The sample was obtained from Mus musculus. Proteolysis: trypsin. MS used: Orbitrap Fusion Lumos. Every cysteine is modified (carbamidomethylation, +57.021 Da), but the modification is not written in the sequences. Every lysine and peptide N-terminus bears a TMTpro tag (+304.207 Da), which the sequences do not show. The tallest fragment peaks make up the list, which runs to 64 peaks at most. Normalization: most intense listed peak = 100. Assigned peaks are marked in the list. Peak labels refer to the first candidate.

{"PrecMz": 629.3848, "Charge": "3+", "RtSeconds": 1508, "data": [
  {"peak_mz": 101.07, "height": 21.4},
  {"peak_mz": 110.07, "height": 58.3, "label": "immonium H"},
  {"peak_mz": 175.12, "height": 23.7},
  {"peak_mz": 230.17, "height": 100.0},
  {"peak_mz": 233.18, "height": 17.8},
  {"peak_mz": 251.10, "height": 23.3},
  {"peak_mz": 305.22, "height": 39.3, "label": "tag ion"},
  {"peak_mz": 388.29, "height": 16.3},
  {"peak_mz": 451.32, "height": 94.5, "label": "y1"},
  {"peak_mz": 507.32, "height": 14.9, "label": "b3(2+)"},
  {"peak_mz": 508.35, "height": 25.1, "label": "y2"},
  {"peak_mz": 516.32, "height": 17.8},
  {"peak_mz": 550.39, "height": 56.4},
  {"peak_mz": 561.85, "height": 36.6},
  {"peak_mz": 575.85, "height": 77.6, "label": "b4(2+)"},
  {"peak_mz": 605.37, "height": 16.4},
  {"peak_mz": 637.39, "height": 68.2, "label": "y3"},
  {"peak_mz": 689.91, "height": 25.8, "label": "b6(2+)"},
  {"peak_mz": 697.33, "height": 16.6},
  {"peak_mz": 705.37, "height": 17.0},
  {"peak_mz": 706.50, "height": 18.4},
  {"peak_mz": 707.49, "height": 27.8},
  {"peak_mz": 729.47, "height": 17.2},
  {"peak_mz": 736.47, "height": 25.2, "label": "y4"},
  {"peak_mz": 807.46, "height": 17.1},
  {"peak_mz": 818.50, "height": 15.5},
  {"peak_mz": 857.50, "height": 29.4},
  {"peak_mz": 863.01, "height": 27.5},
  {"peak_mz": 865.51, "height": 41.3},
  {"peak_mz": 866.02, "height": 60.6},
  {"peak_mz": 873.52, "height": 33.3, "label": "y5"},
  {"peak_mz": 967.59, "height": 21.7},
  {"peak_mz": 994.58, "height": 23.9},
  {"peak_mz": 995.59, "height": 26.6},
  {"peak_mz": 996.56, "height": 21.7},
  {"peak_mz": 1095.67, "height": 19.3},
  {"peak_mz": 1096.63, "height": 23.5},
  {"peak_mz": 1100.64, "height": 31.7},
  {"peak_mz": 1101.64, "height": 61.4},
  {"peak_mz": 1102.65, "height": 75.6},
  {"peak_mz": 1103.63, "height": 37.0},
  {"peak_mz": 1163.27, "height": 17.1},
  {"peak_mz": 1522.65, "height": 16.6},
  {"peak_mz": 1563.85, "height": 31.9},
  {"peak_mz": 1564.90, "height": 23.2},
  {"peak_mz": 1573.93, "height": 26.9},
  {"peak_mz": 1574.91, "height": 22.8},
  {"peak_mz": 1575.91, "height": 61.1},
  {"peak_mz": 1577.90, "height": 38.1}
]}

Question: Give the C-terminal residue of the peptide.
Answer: K (lysine).

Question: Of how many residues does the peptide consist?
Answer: 8 amino acid residues.

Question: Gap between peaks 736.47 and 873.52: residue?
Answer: The distance between the peaks is 137.05, which fits the residue mass of histidine (H), 137.06.

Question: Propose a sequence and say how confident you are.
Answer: FKEHVEGK (confidence 99%)

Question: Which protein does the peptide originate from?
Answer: Puromycin-sensitive aminopeptidase (Npepps, Q11011), residues 730 to 737.

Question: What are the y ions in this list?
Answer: y1, y2, y3, y4 and y5.

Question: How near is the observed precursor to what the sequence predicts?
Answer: Calculated m/z: 629.3820; error: +4.4 ppm.

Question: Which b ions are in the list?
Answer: b3, b4 and b6.